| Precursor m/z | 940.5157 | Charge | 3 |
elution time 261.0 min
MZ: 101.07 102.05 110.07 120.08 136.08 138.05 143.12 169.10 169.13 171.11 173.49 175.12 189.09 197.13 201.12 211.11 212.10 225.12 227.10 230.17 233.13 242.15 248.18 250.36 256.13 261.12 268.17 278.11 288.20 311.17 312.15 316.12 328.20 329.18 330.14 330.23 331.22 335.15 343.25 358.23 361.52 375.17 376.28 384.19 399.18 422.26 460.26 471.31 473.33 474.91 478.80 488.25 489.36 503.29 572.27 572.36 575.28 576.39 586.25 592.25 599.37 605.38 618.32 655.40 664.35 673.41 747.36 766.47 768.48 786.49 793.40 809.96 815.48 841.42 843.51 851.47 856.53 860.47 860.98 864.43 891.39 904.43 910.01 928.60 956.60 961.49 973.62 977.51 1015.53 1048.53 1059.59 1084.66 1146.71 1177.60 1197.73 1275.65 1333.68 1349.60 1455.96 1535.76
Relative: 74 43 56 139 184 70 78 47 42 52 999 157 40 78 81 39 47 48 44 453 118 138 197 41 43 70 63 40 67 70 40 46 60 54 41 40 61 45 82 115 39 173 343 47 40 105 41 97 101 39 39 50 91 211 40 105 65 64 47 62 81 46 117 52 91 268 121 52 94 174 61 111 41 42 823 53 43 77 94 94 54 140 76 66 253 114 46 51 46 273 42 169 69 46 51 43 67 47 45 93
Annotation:
  101.07 imm. Q
  102.05 imm. E
  136.08 imm. Y
  175.12 y1
  230.17 cleaved tag
  311.17 internal-QLS-H2O
  329.18 internal-QLS
  330.23 a1
  358.23 b1
  375.17 internal-PYN
  471.31 b2
  488.25 internal-PYNL
  503.29 y4
  572.36 b3
  575.28 internal-PYNLS
  618.32 y5
  655.40 b4-H2O
  673.41 b4
  747.36 y6
  768.48 b5-H2O
  786.49 b5
  843.51 b6
  928.60 a7
  956.60 b7
  961.49 y8
  1048.53 y9
  1084.66 b8
  1197.73 b9
  1275.65 y11
  1535.76 y13
Ranking:
* [TMT6plex]-QLTTLGIQLSPYNLSTLEDLNTR [0.99]
Molecular formula: C121[13C]4H208N31[15N]O41; Theoretical neutral mass: 2818.5279 Da; Backbone bonds with an ion: 17 of 22; Order taken from the database: P11-Y12, N13-L14, T16-L17, L20-T22

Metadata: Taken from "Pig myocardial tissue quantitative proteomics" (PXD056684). Species sampled: Sus scrofa domesticus. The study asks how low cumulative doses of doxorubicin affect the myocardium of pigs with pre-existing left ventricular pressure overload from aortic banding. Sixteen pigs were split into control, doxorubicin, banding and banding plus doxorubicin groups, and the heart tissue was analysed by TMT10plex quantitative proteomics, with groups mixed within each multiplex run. Sample details: strain: Large White; material: myocardial tissue. Peptides were generated by digestion with trypsin. Instrument and fragmentation method: Orbitrap Fusion, HCD.